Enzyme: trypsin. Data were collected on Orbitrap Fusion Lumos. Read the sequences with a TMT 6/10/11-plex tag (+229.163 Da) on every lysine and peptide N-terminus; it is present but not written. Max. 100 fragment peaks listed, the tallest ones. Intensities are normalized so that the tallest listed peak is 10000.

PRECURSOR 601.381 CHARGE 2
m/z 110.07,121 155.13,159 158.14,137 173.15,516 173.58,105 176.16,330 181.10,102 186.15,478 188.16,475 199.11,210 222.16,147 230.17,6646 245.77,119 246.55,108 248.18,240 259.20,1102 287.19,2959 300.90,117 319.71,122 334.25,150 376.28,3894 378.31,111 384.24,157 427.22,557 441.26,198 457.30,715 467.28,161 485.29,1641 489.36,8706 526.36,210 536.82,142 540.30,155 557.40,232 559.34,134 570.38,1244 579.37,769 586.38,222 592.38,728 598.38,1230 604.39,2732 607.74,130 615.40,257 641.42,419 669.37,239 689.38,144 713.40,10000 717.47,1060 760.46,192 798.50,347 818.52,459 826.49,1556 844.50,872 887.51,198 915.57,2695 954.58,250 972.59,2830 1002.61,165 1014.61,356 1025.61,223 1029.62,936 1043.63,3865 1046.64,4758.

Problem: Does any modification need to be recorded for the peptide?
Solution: Negative.

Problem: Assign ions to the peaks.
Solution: y1 +K at 376.28, y2 +I at 489.36, y3 +D at 604.39, y4 +L at 717.47, y5 +T at 818.52, y6 +P at 915.57, b1 +G at 287.19, b2 +P at 384.24, b3 +T at 485.29, b4 +L at 598.38, b5 +D at 713.40, b6 +I at 826.49, y3-H2O at 586.38, b3-H2O at 467.28, a1 at 259.20, a3 at 457.30, a4 at 570.38, a6 at 798.50, p-H2O++ at 592.38, internal-PT-H2O at 181.10, internal-PT at 199.11, internal-PTLD at 427.22, internal-PTLDI at 540.30, tag ion at 230.17

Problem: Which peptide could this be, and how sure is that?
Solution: GPTLDIK
Match confidence: almost certain

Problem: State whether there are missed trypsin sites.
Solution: It has none.

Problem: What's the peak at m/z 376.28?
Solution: The ion y1 accounts for m/z 376.28: the last residue (K), charge 1+.

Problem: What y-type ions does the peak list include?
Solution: y1, y2, y3, y4, y5 and y6.